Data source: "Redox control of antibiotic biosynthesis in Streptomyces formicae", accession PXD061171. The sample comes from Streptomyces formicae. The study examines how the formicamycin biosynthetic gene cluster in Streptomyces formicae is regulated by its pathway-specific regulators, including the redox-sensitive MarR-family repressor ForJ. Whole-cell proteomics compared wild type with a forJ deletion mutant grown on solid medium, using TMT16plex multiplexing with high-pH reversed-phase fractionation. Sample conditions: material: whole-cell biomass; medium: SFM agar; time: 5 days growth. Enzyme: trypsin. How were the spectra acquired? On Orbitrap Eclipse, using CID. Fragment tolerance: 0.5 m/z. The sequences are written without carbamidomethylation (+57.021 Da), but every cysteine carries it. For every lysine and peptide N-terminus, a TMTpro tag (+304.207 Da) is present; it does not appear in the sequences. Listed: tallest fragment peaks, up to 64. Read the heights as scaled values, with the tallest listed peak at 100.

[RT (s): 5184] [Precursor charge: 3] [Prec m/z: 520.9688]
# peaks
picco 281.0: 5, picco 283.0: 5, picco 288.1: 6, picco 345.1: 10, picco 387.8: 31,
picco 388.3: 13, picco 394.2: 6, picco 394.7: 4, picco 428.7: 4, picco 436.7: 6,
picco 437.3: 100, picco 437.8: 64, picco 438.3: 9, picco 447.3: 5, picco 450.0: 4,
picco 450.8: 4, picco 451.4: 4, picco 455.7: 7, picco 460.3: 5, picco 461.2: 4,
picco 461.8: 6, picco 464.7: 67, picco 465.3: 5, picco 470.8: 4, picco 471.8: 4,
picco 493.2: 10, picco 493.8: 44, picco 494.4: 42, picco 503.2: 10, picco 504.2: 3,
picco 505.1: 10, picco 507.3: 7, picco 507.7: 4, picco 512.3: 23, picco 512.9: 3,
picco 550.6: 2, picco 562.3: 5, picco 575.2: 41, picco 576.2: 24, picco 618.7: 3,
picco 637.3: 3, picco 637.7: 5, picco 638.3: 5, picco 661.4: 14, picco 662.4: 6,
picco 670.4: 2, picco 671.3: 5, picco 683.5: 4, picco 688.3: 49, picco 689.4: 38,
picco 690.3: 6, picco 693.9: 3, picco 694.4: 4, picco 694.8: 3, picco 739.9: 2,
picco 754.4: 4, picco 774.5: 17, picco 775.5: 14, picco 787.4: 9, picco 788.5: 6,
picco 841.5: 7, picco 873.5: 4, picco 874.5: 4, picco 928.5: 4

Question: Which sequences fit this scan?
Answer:
1) AAVDLVLDDGLR (firm)

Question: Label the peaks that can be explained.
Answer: 437.3: b6 2+, 688.3: y6, 493.8: b7 2+, 575.2: y5, 387.8: b5 2+, 774.5: b5, 661.4: b4, 345.1: y3 or y6 2+, 787.4: y7, 394.2: y7 2+, 662.4: b4 M+1, 447.3: b2, 460.3: y4, 450.8: y8 2+, 873.5: b6, 693.9: b11 2+

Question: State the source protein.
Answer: LacI family DNA-binding transcriptional regulator (J4032_34870, A0ABY3WV41), residues 304 to 315; number of other genes with the same peptide: 1.